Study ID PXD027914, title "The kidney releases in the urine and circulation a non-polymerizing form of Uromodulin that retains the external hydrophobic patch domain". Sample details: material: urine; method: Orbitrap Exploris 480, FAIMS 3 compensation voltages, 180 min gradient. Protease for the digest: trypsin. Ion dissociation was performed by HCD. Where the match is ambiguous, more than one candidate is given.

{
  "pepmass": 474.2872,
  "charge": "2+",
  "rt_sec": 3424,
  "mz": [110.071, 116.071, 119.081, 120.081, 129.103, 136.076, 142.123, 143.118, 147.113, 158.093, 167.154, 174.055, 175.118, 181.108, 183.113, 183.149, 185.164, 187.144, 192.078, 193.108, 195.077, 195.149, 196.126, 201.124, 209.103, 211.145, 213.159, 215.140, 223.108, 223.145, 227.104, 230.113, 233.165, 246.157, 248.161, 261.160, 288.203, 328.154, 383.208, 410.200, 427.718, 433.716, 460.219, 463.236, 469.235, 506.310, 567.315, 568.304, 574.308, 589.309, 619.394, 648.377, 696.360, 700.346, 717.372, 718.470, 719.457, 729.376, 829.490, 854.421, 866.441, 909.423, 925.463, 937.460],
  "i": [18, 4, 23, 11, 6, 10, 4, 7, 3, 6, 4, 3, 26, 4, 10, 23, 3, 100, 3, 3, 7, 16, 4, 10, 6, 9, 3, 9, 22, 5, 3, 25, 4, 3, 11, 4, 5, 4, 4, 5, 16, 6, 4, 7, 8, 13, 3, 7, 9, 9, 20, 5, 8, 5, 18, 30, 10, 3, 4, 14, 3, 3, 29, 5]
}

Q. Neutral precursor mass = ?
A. 946.560 Da, where the mass equals 2 times (m/z − 1.00728).

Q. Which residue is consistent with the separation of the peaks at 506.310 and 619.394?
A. Gap of 113.084 observed, consistent with residue mass 113.084 for leucine or isoleucine (L/I).

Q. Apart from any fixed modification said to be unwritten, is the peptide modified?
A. No reportable modification.

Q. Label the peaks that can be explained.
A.
m/z 175.118: y1 +R
m/z 246.157: y2 +A
m/z 506.310: y4 +FL
m/z 619.394: y5 +I
m/z 718.470: y6 +V
m/z 230.113: b2 +TQ
m/z 158.093: y1-NH3
m/z 829.490: y7-NH3
m/z 120.081: immonium F

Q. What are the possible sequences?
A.
#1 TQVIFLAR (0.98)

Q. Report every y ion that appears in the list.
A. y1, y2, y4, y5 and y6.